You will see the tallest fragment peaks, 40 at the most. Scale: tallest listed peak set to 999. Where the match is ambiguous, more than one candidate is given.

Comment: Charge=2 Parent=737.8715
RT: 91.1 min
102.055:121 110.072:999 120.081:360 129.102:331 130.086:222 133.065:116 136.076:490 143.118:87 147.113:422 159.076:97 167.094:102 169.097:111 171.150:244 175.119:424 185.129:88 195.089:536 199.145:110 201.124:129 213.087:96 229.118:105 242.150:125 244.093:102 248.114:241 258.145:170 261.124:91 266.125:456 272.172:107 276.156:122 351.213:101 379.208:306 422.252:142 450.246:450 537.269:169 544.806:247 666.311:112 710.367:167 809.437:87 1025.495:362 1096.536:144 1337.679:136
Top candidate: HGALAPYVENFEK - 99%
Modifications: none
Molecular formula: C68H99N17O20
Theoretical neutral mass: 1473.7252 Da
Mass error: +2.2 ppm
Matched intensity: 83%
Bonds covered: 10 of 12
Taxon: Caenorhabditis elegans
Order not fixed by the main ion series: P6-Y7, N10-F11
Fragment assignments: 147.113 = y1 +K, 276.156 = y2 +E, 537.269 = y4 +NF, 666.311 = y5 +E, 1025.495 = y8 +PYV, 1096.536 = y9 +A, 1337.679 = y12 +GAL, 195.089 = b2 +HG, 266.125 = b3 +A, 379.208 = b4 +L, 450.246 = b5 +A, 710.367 = b7 +PY, 809.437 = b8 +V, 129.102 = y1-H2O, 130.086 = y1-NH3, 258.145 = y2-H2O, 248.114 = b3-H2O, 167.094 = a2, 351.213 = a4, 422.252 = a5, 169.097 = internal AP, 185.129 = internal AL, 201.124 = internal VE-CO, 229.118 = internal VE, 242.150 = internal GAL, 244.093 = internal EN, 261.124 = internal PY, 102.055 = E immonium, 110.072 = H immonium, 120.081 = F immonium, 136.076 = Y immonium

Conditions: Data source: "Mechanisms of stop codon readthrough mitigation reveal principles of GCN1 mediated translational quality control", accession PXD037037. Organisms in this study: Caenorhabditis elegans and Homo sapiens. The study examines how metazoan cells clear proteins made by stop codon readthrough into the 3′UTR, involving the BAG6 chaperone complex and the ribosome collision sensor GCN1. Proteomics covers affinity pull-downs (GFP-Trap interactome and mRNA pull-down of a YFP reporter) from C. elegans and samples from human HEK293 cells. The proteins underwent trypsin digestion. Acquired on Q Exactive HF with HCD.